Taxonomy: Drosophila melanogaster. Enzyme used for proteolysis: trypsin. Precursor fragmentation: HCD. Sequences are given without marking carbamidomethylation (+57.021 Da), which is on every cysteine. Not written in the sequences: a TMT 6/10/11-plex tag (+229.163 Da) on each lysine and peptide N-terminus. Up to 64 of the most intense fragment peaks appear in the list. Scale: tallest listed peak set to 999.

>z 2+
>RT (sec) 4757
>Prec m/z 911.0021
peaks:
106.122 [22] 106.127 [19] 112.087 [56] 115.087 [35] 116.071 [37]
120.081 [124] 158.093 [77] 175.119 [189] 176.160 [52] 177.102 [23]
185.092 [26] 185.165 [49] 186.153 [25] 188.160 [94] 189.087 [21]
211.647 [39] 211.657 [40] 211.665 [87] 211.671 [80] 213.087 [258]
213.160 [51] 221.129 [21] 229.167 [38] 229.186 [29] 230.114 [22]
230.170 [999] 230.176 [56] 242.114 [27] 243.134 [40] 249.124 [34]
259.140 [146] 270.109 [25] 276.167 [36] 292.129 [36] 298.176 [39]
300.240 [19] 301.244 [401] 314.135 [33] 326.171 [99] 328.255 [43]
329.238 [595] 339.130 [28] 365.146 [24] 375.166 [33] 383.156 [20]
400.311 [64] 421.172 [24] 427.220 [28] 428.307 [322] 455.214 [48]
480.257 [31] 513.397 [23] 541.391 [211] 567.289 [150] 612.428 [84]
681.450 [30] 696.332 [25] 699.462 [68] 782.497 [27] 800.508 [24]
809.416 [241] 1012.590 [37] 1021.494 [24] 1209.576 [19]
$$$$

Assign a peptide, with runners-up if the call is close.
VVLASTPDLESGFTR
Certainty: very strong

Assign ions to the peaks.
whole tag (230.170); b1 (329.238); a1 (301.244); b2 (428.307); int(PD) (213.087); y7 (809.416); b3 (541.391); y1 (175.119); y5 (567.289); y2-NH3 (259.140); F immonium (120.081); int(PDL) (326.171); b4 (612.428); y1-NH3 (158.093); b5 (699.462); a2 (400.311); R-NH3 immonium (112.087); int(VL) (213.160); int(VL-CO) (185.165); int(PDLE) (455.214); int(LE) (243.134); b8 (1012.590); int(SGF) (292.129); y2 (276.167); int(FT) (249.124); int(TPD) (314.135); y4 (480.257); b5-H2O (681.450); int(TPDL) (427.220); b6-H2O (782.497); int(PD-CO) (185.092); y6 (696.332); y9 (1021.494); int(ESGF) (421.172); b6 (800.508); a3 (513.397); int(ST) (189.087); int(FT-CO) (221.129); y11 (1209.576)